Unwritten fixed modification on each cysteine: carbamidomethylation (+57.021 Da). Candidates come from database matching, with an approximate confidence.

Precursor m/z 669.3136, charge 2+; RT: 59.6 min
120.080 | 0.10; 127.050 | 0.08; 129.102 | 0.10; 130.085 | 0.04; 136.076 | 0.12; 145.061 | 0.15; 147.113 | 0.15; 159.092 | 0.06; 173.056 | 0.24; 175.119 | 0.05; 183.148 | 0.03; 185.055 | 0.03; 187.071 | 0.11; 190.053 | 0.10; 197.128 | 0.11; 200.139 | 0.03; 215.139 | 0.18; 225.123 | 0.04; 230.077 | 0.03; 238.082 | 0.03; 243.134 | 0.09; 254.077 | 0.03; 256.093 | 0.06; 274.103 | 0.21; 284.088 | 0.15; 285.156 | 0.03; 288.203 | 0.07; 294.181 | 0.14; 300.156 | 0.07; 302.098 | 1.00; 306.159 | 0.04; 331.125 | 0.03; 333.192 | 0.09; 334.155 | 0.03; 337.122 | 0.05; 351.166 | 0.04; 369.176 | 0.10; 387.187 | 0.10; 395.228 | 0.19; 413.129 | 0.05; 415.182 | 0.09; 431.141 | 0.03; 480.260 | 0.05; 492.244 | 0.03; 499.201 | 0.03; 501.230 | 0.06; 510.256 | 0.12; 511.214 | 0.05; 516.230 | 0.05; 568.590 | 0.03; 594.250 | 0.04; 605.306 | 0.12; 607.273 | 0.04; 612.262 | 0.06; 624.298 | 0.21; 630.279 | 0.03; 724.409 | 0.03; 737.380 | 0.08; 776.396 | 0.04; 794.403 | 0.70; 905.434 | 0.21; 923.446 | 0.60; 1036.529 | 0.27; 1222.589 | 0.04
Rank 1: N[Deamidated]GEIEGLNDTFK 99%
Mods: deamidation on N1; Chemical formula: C57H88N14O23; Error: -1.5 ppm; Bonds covered: 11 of 11; From protein: Acidic leucine-rich nuclear phosphoprotein 32 family member E (ANP32E, Q9BTT0); Residues: 31-42; Precursor neutral mass: 1336.613 Da; Order not shown by the fragments: none
Marked peaks:
y1+ +K 147.11
y2+ +F 294.18
y3+ +T 395.23
y4+ +D 510.26
y5+ +N 624.30
y6+ +L 737.38
y7+ +G 794.40
y8+ +E 923.45
y9+ +I 1036.53
y11+ +GE 1222.59
b2+ +N[Deamidated]G 173.06
b3+ +E 302.10
b4+ +I 415.18
y1-H2O+ 129.10
y1-NH3+ 130.09
y4-H2O+ 492.24
y5-NH3+ 607.27
y7-H2O+ 776.40
y8-H2O+ 905.43
b3-H2O+ 284.09
a2+ 145.06
a3+ 274.10
a4+ 387.19
internal-GE 187.07
internal-EI-CO 215.14
internal-EI-H2O 225.12
internal-ND 230.08
internal-EI 243.13
internal-GLN 285.16
internal-GEI 300.16
internal-NDT 331.13
imm F 120.08

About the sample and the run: Sample: Homo sapiens. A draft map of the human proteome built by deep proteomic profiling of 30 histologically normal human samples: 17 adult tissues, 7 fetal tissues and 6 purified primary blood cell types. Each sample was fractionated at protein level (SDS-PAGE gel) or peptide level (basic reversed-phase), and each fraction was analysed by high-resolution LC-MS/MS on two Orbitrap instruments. Recorded for this sample: clinical group: histologically normal; time: adult; material: B cells; extract: basic reversed-phase peptide fractionation; method: basic reversed-phase fractionation, LTQ Orbitrap Elite; fraction: 24. Fragmentation by HCD.